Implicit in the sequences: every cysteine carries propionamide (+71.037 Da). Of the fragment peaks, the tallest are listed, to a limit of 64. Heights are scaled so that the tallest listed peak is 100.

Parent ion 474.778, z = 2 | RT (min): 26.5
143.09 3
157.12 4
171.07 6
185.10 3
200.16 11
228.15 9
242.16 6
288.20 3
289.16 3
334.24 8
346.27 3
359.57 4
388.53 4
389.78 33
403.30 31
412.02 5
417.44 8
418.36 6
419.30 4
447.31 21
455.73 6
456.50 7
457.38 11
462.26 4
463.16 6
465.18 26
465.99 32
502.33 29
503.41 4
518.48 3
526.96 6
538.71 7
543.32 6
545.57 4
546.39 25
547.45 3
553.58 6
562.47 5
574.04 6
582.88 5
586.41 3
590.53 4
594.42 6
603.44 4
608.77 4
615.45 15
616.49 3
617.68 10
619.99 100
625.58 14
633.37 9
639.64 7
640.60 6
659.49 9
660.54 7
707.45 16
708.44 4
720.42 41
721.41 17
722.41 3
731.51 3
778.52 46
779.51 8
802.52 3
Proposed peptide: AVYLVGQAK - 99%
Mods: none; Chemical formula: C44H73N11O12; Calculated mass: 947.5440 Da; Intensity explained: 41%; Backbone bonds with an ion: 7 of 8; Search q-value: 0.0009; Order not fixed by the main ion series: A1-V2
Assigned peaks: a2 at 143.09 | b2 at 171.07 | y2-H2O at 200.16 | b3 at 334.24 | y3 at 346.27 | y7²⁺ at 389.78 | y4 at 403.30 | b4 at 447.31 | parent-H2O²⁺ at 465.99 | y5 at 502.33 | y5 M+1 at 503.41 | b5 at 546.39 | b5 M+1 at 547.45 | b6 at 603.44 | y6 at 615.45 | y6 M+1 at 616.49 | b7 at 731.51 | y7 at 778.52 | y7 M+1 at 779.51 | b8 at 802.52

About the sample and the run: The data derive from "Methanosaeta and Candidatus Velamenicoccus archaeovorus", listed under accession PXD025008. Conditions of this sample: run type: fraction series; organism: Methanosaeta and Candidatus Velamenicoccus archaeovorus (enrichment culture); material: cells; medium: methanogenic medium with limonene as carbon source; fraction: gel slice 10. For digestion, trypsin was used. Spectra were recorded on LTQ Orbitrap Velos using CID fragmentation. The fragment scans are low resolution (about ±0.5 m/z).